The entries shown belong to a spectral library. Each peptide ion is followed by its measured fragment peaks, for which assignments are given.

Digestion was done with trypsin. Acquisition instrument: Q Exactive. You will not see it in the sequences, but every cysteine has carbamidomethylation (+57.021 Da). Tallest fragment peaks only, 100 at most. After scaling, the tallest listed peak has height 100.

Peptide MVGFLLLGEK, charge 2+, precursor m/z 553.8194
BEGIN PEAKS
102.055=3 [imm E]
104.054=35 [imm M]
120.081=38 [imm F]
129.103=14 [y1-H2O]
130.086=6 [y1-NH3]
136.076=11
147.113=18 [y1]
158.100=68
199.181=4 [internal-LL-CO]
201.124=3
203.121=100 [a2]
205.097=11 [internal-GF]
227.174=4 [internal-LL]
231.117=14 [b2]
235.851=5
284.200=3 [internal-LLG]
288.138=8 [b3]
318.181=31 [internal-GFL]
333.177=23 [y3]
431.265=7 [internal-GFLL]
446.263=26 [y4]
480.124=4
559.347=11 [y5]
561.671=5
636.292=9
672.419=9
762.455=6
809.069=6
876.515=25 [y8]
975.576=6
END PEAKS
P(correct): 0.99